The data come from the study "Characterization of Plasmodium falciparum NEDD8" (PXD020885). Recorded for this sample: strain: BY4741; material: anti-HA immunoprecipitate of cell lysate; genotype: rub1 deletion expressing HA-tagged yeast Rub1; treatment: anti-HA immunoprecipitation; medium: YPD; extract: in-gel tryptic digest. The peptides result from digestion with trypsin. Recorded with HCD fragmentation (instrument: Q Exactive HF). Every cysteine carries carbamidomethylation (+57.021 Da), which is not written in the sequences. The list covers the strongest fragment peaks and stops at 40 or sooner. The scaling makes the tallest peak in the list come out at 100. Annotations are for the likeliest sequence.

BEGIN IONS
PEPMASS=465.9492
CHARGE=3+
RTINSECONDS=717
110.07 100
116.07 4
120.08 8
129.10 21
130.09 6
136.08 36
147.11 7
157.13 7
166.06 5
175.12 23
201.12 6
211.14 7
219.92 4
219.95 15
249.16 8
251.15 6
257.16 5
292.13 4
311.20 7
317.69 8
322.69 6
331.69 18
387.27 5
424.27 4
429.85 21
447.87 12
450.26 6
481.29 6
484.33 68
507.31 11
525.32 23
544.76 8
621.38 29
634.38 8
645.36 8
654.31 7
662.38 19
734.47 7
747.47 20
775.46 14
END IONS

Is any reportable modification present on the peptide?
No modifications to list.

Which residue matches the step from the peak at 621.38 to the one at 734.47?
A gap of 113.09 fits leucine or isoleucine (L/I), residue mass 113.08.

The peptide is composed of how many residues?
Length: 12 residues.

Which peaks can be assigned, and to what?
175.12	y1 +R
387.27	y3 +LV
484.33	y4 +P
621.38	y5 +H
311.20	y5++
734.47	y6 +I
424.27	b4
525.32	b5 +T
662.38	b6 +H
331.69	b6++
775.46	b7 +I
257.16	y2-NH3
507.31	b5-H2O
322.69	b6-H2O++
634.38	a6
747.47	a7
201.12	internal VT
211.14	internal PL
251.15	internal HI
110.07	Imm-H

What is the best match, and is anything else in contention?
RAPVTHIHPLVR
ID confidence: confident, 99%

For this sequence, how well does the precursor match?
The error is -0.1 ppm relative to the theoretical m/z of 465.9492.

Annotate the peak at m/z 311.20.
m/z: 311.20 | Ion: y5++ | Description: the last 5 residues (HPLVR), charge 2+

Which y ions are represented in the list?
y1, y3, y4, y5 and y6.

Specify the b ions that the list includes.
b4, b5, b6 and b7.